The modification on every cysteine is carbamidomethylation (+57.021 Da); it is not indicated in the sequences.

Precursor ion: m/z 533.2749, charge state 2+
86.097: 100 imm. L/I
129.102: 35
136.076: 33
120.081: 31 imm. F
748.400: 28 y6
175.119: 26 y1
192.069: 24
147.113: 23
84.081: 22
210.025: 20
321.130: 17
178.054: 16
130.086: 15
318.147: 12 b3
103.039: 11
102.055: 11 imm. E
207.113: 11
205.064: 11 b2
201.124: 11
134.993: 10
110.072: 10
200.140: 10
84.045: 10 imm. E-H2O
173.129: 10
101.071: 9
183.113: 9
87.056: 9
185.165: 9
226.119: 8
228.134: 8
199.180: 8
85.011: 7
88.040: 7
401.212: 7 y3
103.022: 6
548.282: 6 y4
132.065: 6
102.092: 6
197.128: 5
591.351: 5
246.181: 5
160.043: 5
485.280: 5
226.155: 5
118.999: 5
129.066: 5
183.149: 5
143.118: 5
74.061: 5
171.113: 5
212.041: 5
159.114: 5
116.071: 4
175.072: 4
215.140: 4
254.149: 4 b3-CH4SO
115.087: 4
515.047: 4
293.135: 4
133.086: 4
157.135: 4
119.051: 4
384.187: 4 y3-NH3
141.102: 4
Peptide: M(+15.99)GISIFPER
Confidence: probable
Modified residues: oxidation on M1
Chemical formula: C47H76N12O14S
Calculated monoisotopic mass: 1064.5325 Da
Share of listed intensity explained: 34%
Cleavages seen: 5 of 8
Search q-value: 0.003
Observed mass: 1064.535 Da
Stretches of unproven order: M1-G2, S4-I5, P7-E8

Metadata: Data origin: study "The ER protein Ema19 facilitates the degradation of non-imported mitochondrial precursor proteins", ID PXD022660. The study's record names Chlamydomonas reinhardtii and Saccharomyces cerevisiae. The sample: material: cell lysate; medium: full medium with 2% glucose; extract: GFP-Trap co-immunoprecipitation, on-bead tryptic digest. The sample was digested using trypsin. Instrument for these spectra: Q Exactive HF. These are deconvoluted peaks, so an ion of higher charge, the precursor included, can appear at its 1+ m/z.